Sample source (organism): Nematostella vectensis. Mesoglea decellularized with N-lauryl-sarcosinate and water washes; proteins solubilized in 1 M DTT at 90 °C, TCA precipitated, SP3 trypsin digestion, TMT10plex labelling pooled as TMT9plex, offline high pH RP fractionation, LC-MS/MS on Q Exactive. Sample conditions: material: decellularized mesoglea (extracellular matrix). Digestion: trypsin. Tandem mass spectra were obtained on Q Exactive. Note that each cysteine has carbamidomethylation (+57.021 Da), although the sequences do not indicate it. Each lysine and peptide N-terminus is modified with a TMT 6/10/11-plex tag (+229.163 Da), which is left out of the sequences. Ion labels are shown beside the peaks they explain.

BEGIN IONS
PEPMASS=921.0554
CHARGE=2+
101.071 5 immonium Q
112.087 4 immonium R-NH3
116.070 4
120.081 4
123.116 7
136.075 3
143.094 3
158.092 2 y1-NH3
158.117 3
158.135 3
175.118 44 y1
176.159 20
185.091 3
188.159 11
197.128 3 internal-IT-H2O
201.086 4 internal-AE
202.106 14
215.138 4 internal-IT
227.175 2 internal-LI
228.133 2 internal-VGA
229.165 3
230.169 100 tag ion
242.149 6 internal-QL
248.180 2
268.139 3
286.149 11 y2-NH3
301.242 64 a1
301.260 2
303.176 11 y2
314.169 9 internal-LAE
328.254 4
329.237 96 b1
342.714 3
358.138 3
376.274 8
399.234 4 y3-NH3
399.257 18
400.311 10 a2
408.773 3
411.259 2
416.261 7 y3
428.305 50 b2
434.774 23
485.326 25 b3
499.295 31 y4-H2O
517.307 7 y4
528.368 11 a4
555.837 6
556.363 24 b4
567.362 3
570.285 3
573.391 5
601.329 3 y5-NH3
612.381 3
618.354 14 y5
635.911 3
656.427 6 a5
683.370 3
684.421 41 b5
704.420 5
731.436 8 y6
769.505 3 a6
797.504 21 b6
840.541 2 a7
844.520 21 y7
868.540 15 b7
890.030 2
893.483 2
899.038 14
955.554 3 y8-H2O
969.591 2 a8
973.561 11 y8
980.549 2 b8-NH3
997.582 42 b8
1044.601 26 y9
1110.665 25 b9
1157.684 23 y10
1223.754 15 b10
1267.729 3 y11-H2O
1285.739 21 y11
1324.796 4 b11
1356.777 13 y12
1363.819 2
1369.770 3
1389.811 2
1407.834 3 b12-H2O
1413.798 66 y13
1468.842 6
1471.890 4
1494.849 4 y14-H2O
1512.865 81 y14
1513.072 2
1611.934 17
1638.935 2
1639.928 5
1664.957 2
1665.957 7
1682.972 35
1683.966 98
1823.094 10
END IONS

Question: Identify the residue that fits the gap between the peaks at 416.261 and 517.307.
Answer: Between the peaks lies a gap of 101.046, matching threonine (T), for which the residue mass is 101.048.

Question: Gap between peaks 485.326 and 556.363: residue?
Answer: The match is alanine (A): gap 71.037, residue mass 71.037.

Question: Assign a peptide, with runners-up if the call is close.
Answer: VVGAQLAELITTIQR (confidence 99%)